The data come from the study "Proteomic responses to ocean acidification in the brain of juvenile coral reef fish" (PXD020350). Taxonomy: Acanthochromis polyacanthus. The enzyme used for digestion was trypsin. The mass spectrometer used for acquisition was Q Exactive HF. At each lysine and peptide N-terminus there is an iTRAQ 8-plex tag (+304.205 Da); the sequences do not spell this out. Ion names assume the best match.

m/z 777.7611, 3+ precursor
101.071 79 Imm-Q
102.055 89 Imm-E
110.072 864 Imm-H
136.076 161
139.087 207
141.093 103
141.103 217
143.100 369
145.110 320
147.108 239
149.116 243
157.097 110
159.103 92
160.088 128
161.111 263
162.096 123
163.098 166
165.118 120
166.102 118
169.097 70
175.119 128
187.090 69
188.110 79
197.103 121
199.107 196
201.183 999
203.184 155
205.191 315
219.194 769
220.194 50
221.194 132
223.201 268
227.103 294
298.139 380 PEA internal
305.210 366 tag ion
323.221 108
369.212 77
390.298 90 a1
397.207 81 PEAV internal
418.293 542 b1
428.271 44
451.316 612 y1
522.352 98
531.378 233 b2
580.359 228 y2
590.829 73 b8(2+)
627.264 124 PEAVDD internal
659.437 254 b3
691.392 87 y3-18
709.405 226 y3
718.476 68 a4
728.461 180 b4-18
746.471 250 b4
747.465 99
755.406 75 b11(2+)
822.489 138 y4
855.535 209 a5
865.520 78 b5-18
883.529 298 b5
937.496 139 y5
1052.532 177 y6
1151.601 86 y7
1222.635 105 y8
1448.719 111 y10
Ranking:
1) LIQSHPEAVDDIQ(+0.98)EK (secure, 99%)
Mods: deamidation on Q13
Elemental formula: C88[13C]14H167N25[15N]2O34
Monoisotopic mass: 2330.2579 Da
Precursor error: +1.5 ppm
Intensity explained: 47%
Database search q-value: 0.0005